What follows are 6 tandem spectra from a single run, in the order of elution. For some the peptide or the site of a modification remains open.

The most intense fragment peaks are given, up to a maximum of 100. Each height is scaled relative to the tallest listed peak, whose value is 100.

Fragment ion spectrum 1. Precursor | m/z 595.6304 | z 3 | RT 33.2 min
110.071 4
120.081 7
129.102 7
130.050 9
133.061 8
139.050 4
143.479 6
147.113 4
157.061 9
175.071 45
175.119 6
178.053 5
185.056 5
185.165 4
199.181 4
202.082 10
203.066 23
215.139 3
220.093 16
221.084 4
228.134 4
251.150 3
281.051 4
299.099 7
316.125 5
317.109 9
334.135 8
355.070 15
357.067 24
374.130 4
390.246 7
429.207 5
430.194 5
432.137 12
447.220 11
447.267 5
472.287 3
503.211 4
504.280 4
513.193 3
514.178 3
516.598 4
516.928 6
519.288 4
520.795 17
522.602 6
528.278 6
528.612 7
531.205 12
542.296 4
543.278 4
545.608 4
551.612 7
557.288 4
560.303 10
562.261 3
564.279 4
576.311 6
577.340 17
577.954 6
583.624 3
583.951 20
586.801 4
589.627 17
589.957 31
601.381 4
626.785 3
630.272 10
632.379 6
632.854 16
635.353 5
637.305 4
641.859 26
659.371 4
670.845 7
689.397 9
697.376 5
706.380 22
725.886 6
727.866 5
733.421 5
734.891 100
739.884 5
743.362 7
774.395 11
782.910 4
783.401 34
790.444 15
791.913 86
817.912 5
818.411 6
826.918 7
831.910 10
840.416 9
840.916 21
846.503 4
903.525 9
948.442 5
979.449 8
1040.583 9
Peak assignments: {"y1 +K": 147.113, "y3 +SR": 390.246, "y4 +E[Carbamidomethyl]": 576.311, "y5 +L": 689.397, "y6 +T": 790.444, "y7 +L": 903.525, "y8 +H": 1040.583, "y8++": 520.795, "y9++ +I": 577.340, "y10++ +E": 641.859, "y11++ +E": 706.380, "y12++ +G": 734.891, "y13++ +N": 791.913, "y13+++": 528.278, "y14+++ +S": 557.288, "b2 +DS": 203.066, "b3 +N": 317.109, "b4 +G": 374.130, "y1-H2O": 129.102, "y10-H2O++": 632.854, "y11-H2O++": 697.376, "y12-H2O++": 725.886, "y13-H2O++": 782.910, "y13-NH3++": 783.401, "y14-NH3++": 826.918, "b2-H2O": 185.056, "b3-H2O": 299.099, "a2": 175.071, "p-H2O+++": 589.627, "p-NH3+++": 589.957, "int. SN": 202.082, "int. LT": 215.139, "int. IH": 251.150, "H immonium": 110.071, "y13+++ isotope": 528.612}
First choice: DSNGEEIHLTLE[Carbamidomethyl]SRK (0.55); or DSNGEEIH[Carbamidomethyl]LTLESRK (0.15)

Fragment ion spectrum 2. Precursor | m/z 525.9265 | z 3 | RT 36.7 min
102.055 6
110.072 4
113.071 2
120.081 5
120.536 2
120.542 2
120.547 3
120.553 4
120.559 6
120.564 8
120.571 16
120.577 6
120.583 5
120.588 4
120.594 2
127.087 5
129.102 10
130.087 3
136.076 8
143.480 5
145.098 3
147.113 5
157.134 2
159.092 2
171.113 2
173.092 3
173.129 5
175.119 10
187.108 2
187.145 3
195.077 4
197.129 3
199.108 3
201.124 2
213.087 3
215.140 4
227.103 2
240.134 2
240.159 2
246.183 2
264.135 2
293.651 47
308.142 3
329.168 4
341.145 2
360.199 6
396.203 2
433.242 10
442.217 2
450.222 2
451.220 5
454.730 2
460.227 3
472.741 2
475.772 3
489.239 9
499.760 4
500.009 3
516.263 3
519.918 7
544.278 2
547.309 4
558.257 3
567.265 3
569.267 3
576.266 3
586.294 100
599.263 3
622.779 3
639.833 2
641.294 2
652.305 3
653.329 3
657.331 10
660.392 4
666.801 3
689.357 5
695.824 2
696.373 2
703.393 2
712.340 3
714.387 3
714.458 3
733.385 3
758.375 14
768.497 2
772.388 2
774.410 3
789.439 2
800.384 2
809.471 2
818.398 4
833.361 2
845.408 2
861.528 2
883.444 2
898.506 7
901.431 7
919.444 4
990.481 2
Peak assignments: {"y1 +R": 175.119, "y3 +NA": 360.199, "y4 +E": 489.239, "y5 +P": 586.294, "y5++": 293.651, "y6 +A": 657.331, "y6++": 329.168, "y7 +T": 758.375, "b4": 576.266, "b5 +I": 689.357, "b6 +E": 818.398, "b7 +T": 919.444, "b7++": 460.227, "b8 +A": 990.481, "b9++ +P": 544.278, "y5-NH3": 569.267, "b4-H2O": 558.257, "b6-H2O": 800.384, "b7-H2O": 901.431, "b7-H2O++": 451.220, "p-H2O+++": 519.918, "int. TA-CO": 145.098, "int. TA": 173.092, "int. PE-CO": 199.108, "int. PE": 227.103, "int. PEN": 341.145, "E immonium": 102.055, "F immonium": 120.081}
First choice: [Acetyl]-EKFEIETAPENAR (0.40)

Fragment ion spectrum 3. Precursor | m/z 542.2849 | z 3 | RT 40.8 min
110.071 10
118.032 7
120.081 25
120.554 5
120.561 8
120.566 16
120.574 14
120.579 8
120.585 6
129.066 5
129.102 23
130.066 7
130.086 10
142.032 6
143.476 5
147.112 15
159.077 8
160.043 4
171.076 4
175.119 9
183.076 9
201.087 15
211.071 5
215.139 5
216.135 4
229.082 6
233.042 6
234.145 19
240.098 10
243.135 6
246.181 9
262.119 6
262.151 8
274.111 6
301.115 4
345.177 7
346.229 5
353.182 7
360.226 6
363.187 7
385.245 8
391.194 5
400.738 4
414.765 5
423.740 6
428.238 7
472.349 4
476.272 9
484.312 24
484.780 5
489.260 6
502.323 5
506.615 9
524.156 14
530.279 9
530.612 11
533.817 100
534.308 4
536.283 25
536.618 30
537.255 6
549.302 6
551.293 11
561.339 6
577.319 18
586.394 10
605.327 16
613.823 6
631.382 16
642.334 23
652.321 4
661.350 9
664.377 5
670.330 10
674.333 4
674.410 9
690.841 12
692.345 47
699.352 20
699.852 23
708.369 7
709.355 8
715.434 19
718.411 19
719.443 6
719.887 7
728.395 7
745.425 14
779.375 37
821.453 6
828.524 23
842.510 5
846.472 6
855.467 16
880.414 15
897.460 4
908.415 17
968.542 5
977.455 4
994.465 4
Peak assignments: {"y1 +K": 147.112, "y2 +S": 234.145, "y3 +E": 363.187, "y4 +L": 476.272, "y5 +T": 577.319, "y6 +D": 692.345, "y7 +S": 779.375, "y9 +NT": 994.465, "b3 +KLE[Methyl]": 385.245, "b4 +V": 484.312, "b5 +F": 631.382, "b6 +N": 745.425, "b7 +T": 846.472, "b7++": 423.740, "y1-H2O": 129.102, "y1-NH3": 130.086, "y2-H2O": 216.135, "y3-H2O": 345.177, "y6-H2O": 674.333, "b6-NH3": 728.395, "p-H2O+++": 536.283, "F immonium": 120.081, "p-H2O+++ isotope": 536.618}
First choice: KLE[Methyl]VFNTSDTLESK (0.80); or K[Methyl]LEVFNTSDTLESK (0.05)

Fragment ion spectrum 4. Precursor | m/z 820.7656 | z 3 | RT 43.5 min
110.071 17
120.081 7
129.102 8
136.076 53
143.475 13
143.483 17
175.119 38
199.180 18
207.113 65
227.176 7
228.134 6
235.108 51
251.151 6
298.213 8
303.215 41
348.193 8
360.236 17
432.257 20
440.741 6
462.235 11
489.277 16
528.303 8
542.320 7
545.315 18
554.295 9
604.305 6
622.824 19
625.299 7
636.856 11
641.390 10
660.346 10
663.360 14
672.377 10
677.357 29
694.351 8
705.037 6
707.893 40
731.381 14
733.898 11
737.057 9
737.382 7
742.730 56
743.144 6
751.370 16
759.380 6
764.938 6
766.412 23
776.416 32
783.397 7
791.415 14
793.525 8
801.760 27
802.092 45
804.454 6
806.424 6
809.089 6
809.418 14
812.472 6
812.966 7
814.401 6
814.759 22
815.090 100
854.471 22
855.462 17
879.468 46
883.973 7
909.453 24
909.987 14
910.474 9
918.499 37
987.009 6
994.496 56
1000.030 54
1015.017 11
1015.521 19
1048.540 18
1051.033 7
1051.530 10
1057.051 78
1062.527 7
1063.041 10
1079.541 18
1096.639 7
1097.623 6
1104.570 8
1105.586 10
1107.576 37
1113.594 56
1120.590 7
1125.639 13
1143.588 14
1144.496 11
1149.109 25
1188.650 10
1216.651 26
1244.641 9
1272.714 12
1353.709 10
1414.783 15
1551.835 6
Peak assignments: {"y1 +R": 175.119, "y2 +K": 303.215, "y3 +E": 432.257, "y4 +D[Carbamidomethyl]": 604.305, "y5 +F": 751.370, "y6 +K": 879.468, "y7 +D": 994.496, "y8 +I": 1107.576, "y8++": 554.295, "y9 +H": 1244.641, "y9++": 622.824, "y12 +PPL": 1551.835, "y12++": 776.416, "y13++ +R": 854.471, "y14++ +Q": 918.499, "y15++ +Y": 1000.030, "y16++ +N": 1057.051, "y16+++": 705.037, "y17++ +L": 1113.594, "y17+++": 742.730, "y18++ +A": 1149.109, "y18+++": 766.412, "b2 +YA": 235.108, "b3 +L": 348.193, "b4 +N": 462.235, "b5 +Y": 625.299, "b7 +QR": 909.453, "b10 +PPL": 1216.651, "b11 +H": 1353.709, "b11++": 677.357, "b12++ +I": 733.898, "b13++ +D": 791.415, "b14++ +K": 855.462, "b16++ +FD[Carbamidomethyl]": 1015.017, "b17++ +E": 1079.541, "b18++ +K": 1143.588, "y14-NH3++": 909.987, "y16-NH3++": 1048.540, "a2": 207.113, "a10": 1188.650, "p-H2O+++": 814.759, "p-NH3+++": 815.090, "int. LN": 228.134, "int. LH": 251.151, "H immonium": 110.071, "F immonium": 120.081, "Y immonium": 136.076, "b16++ isotope": 1015.521}
First choice: YALNYQRPPLHIDKFD[Carbamidomethyl]EKR (0.55); or YALNYQRPPLHIDKFDEK[Carbamidomethyl]R (0.20); or YALNYQRPPLHIDKFDE[Carbamidomethyl]KR (0.10)

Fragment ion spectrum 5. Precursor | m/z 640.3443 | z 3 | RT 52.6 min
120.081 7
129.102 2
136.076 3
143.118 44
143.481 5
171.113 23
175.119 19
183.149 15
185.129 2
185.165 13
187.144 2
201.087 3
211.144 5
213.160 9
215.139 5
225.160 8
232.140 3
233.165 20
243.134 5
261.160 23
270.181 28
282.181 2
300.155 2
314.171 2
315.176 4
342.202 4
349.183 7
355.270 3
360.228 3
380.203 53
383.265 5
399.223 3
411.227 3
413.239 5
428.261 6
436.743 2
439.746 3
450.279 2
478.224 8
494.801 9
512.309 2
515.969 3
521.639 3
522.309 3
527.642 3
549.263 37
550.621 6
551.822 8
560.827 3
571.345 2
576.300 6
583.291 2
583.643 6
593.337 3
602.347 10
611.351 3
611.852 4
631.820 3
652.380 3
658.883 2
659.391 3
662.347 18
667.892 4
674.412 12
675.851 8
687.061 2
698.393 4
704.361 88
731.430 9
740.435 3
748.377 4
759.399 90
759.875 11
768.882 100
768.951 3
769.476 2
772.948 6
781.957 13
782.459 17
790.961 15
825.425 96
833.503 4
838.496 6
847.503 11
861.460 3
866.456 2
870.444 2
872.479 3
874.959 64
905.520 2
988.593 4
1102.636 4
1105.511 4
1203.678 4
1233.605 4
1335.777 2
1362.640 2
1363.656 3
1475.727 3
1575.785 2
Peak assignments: {"y1 +R": 175.119, "y7++": 439.746, "y9++ +C[Carbamidomethyl]I": 576.300, "y11++ +AQ": 675.851, "y12++ +G": 704.361, "y13++ +E": 768.882, "y14++ +L": 825.425, "y14+++": 550.621, "y15++ +V": 874.959, "y15+++": 583.643, "b2 +AV": 171.113, "b3 +V": 270.181, "b4 +L": 383.265, "b5 +E": 512.309, "y6-NH3": 748.377, "y7-NH3": 861.460, "y10-NH3++": 631.820, "y13-H2O++": 759.875, "a2": 143.118, "a4": 355.270, "int. VL-CO": 185.165, "int. VL": 213.160, "int. LE-CO": 215.139, "int. LE": 243.134, "int. LEG": 300.155, "int. VLE": 342.202, "int. VLEG": 399.223, "Y immonium": 136.076}
First choice: AVVLEGAQC[Carbamidomethyl]IIGYRVDR (0.99)

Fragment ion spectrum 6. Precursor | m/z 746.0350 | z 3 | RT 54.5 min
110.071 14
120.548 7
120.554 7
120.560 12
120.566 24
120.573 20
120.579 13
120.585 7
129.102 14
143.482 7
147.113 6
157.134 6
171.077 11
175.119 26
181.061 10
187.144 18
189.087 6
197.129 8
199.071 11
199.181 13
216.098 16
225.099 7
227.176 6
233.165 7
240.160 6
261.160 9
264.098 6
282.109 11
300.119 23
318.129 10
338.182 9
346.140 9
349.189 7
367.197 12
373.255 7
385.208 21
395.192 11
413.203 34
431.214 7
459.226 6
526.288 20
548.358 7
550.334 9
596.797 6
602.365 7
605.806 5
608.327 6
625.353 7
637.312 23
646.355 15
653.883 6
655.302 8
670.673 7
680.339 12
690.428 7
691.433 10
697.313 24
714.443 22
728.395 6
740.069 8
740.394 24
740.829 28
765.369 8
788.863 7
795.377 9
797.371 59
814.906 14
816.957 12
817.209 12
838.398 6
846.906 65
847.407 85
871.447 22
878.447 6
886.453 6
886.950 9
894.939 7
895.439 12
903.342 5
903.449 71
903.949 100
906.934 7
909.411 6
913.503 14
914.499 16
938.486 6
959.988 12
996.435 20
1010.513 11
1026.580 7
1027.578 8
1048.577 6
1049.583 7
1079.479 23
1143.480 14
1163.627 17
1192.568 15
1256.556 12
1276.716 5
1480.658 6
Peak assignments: {"y1 +R": 175.119, "y5": 680.339, "y7 +ND": 909.411, "y8 +S": 996.435, "y9 +M[Oxidation]": 1143.480, "y10 +L": 1256.556, "y11++ +H": 697.313, "y12 +S": 1480.658, "y12++": 740.829, "y13++ +L": 797.371, "y14++ +V": 846.906, "y15++ +L": 903.449, "y16++ +I": 959.988, "y17++ +T": 1010.513, "b3 +EST": 318.129, "b4 +I": 431.214, "y9-CH4SO": 1079.479, "y10-CH4SO": 1192.568, "y13-CH4SO++": 765.369, "y13-NH3++": 788.863, "y14-CH4SO++": 814.906, "y14-NH3++": 838.398, "y15-CH4SO++": 871.447, "y15-NH3++": 894.939, "b2-H2O": 199.071, "b3-H2O": 300.119, "b4-H2O": 413.203, "b5-H2O": 526.288, "b6-H2O": 625.353, "a2": 189.087, "int. LSH": 338.182, "H immonium": 110.071, "y14++ isotope": 847.407, "y15-NH3++ isotope": 895.439, "y15++ isotope": 903.949}
First choice: ESTILVLSHLM[Oxidation]SNDM[Dioxidation]IQTR (0.85)

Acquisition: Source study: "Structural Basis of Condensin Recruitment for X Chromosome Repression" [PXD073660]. Species of origin: Caenorhabditis elegans. Conditions of this sample: treatment: BS3 cross-linking; dose: 0.5 mM BS3; extract: in-gel trypsin digest of cross-linked bands. The sample was digested using trypsin. These spectra were measured on Orbitrap Ascend.